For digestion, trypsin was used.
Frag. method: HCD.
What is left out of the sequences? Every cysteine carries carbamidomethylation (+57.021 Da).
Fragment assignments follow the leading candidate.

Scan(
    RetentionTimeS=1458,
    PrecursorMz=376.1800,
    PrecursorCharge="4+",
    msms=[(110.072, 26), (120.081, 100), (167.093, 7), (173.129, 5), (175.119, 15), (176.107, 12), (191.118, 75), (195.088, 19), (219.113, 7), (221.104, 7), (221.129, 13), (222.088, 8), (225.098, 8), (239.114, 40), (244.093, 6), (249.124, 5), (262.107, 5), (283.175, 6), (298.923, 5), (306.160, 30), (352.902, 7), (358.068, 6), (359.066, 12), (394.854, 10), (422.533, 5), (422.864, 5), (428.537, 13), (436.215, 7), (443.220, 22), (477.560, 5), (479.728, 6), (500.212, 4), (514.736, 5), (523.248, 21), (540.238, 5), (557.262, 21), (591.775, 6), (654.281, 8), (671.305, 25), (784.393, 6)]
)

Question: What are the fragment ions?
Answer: 175.119 (y1+ +R); 306.160 (y2+ +M); 443.220 (y3+ +H); 557.262 (y4+ +N); 671.305 (y5+ +N); 784.393 (y6+ +L); 436.215 (y7++ +S); 479.728 (y8++ +S); 523.248 (y9++ +S); 591.775 (y10++ +H); 394.854 (y10+++); 428.537 (y11+++ +T); 477.560 (y12+++ +F); 219.113 (b2+ +AF); 540.238 (y4-NH3+); 654.281 (y5-NH3+); 514.736 (y9-NH3++); 191.118 (a2+); 221.104 (int TH-H2O); 221.129 (int FT-CO); 225.098 (int HS); 239.114 (int TH); 249.124 (int FT); 110.072 (imm. H); 120.081 (imm. F)

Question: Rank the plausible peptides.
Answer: AFTHSSSLNNHMR 99%

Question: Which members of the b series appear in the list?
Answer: b2.

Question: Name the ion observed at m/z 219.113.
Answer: The ion b2+ accounts for m/z 219.113: the first 2 residues (AF), charge 1+.

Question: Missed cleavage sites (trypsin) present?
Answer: Missed cleavages: none.

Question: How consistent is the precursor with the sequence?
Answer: m/z calculated: 376.1796. Resulting error: +1.1 ppm.